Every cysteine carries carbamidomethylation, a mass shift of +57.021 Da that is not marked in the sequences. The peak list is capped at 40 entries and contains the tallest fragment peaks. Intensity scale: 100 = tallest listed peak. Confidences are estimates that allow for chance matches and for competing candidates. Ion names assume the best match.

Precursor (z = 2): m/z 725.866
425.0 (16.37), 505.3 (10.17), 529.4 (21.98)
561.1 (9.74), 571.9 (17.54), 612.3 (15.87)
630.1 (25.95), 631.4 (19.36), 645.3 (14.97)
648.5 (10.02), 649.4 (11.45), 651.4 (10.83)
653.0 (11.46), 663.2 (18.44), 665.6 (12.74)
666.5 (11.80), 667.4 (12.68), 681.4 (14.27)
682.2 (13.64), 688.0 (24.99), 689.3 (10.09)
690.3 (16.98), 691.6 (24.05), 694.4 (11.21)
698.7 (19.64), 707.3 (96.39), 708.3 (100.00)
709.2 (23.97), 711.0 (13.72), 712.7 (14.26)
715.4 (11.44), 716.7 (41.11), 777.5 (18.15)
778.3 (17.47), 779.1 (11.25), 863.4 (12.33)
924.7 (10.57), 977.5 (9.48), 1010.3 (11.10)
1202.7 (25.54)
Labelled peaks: {"529.4": "y5", "777.5": "y7", "924.7": "y8", "1202.7": "y10", "716.7": "precursor-H2O^2"}
Proposed sequence: TFYDFFTSPVVK (0.90)
Modified residues: none
Backbone bonds with an ion: 4 of 11
Protein match: Uncharacterized protein (KP509_36G009700, A0A8T2QB01)
Precursor neutral mass: 1449.717 Da
Stretches of unproven order: T1-F2, Y3-D4, F6-T7, S8-K12

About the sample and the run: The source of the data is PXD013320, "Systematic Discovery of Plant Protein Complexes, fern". Sample organism: Ceratopteris richardii. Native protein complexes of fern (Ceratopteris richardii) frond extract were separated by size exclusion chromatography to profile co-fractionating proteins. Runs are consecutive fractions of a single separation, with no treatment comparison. The sample: run type: fraction series; material: frond extract; extract: native extract, size exclusion chromatography. Enzyme used for proteolysis: trypsin. The experiment used Orbitrap Fusion as its mass spectrometer. Fragment masses are of low resolution, good to about 0.5 m/z.